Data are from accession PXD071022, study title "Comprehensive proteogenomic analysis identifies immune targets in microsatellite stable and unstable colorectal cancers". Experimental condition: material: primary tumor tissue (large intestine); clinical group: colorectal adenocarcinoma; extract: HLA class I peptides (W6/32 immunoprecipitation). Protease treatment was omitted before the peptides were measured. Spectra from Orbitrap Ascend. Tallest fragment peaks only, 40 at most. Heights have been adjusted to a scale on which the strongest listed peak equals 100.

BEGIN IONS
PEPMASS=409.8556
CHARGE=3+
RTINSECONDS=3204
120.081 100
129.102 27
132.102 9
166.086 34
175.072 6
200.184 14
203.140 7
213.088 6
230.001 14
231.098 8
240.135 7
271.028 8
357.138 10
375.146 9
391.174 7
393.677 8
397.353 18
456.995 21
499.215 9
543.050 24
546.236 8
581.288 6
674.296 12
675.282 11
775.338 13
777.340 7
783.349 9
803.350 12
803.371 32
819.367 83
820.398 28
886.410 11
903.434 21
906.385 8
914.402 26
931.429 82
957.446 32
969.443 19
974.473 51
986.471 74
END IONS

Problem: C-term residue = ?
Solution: F (phenylalanine).

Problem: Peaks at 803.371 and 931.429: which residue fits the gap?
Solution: With a residue mass of 128.059, glutamine (Q) matches the gap of 128.058.

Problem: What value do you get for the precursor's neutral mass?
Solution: M = (m/z − 1.00728) × 3 = 1226.545 Da.

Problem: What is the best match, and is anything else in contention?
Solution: KEEEMRQMF
Probability: 0.98

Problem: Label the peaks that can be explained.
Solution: imm F = 120.08, b7 = 931.43, y1 = 166.09, b6 = 803.37, b7-NH3 = 914.40, a7 = 903.43, int EEMR = 546.24, b6-NH3²⁺ = 393.68, b2-H2O = 240.14, y4 = 581.29

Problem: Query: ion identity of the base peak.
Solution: The peak at m/z 120.081 is imm F: the immonium ion of phenylalanine.

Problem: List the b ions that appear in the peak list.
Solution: b6 and b7.

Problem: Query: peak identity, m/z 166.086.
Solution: It is y1 at m/z 166.086: the last residue (F), charge 1+.

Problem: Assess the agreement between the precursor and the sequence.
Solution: The mass error is +2.1 ppm, as the calculated m/z is 409.8547.